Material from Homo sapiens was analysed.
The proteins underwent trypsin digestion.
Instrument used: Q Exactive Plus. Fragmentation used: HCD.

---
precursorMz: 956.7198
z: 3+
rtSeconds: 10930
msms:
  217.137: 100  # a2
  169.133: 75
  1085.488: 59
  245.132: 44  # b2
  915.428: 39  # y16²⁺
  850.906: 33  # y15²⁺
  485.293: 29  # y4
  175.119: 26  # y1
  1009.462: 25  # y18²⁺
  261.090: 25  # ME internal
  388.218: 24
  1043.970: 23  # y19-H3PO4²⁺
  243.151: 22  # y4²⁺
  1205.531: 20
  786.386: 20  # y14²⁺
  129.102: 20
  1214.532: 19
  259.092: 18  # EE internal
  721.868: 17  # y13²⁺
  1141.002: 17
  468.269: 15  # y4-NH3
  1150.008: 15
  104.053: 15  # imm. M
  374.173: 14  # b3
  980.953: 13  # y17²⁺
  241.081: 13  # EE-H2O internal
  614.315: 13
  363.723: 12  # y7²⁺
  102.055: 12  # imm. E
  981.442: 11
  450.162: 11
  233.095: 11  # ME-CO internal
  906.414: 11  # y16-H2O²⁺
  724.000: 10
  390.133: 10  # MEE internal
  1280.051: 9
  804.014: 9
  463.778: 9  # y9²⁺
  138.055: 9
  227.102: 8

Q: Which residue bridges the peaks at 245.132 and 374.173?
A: The gap equals 129.041 and corresponds to glutamate (E), which has a residue mass of 129.043.

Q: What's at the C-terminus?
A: Arginine (R)

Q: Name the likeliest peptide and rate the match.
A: IMEET[+79.9663]S[+79.9663]GMEEEEEEESIAAVPGRR
How sure: 99%
Next best: none close

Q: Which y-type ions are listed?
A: y1, y4, y7, y9, y13, y14, y15, y16, y17 and y18.

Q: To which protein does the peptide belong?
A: Bromodomain adjacent to zinc finger domain protein 2A (BAZ2A, Q9UIF9), residues 1046 to 1069.

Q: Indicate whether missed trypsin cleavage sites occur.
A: 1 altogether: after R23.